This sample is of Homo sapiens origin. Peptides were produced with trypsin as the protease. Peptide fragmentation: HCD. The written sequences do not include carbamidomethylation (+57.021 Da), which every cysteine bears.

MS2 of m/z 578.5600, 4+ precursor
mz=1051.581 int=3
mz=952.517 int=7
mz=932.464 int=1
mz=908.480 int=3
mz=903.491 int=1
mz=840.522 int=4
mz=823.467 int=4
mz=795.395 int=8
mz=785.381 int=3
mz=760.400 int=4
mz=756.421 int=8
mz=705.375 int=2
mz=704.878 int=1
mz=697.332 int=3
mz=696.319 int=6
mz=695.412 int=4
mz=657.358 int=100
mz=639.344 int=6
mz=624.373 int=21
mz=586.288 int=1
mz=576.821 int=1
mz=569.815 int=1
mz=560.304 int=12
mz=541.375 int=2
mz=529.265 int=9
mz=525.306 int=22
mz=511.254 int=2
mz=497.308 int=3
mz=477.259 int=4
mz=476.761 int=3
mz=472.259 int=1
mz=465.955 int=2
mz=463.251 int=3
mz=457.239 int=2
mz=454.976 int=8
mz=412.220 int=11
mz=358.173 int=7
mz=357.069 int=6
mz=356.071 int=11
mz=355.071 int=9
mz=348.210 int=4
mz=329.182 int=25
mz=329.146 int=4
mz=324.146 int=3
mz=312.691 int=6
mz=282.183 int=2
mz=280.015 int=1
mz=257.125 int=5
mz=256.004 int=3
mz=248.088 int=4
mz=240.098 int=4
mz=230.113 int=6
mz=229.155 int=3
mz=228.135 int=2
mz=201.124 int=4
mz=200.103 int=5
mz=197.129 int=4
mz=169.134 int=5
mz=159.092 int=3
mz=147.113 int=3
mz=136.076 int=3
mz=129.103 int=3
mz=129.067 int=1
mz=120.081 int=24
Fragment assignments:
120.081 imm(F)
129.103 y1-H2O
147.113 y1
169.134 a2
197.129 b2
200.103 internal-AQ
201.124 internal-VT
230.113 internal-TQ
257.125 internal-QQ
329.146 internal-AQQ[Deamidated]
329.182 y6++
358.173 internal-TQQ
412.220 b4
457.239 internal-VTQQ
463.251 y4
472.259 internal-QFVP
497.308 a5
511.254 internal-PPTQS
525.306 b5
560.304 y5
624.373 b6
639.344 y6-H2O
657.358 y6
695.412 b7
756.421 y7
823.467 b8
903.491 y8
952.517 b9
1051.581 b10
ID: PVSQLVAQQ[Deamidated]VTQQFVPPTQSK - 85%
Chemical formula: C103H167N27O33
Theoretical neutral mass: 2310.2220 Da
Intensity explained: 70%
Bond coverage: 14 of 20
Protein: YY1-associated factor 2 (YAF2, Q8IY57)
Residues: 55-75
Order not fixed by the main ion series: P1-V2, S3-Q4, T11-Q13, T18-S20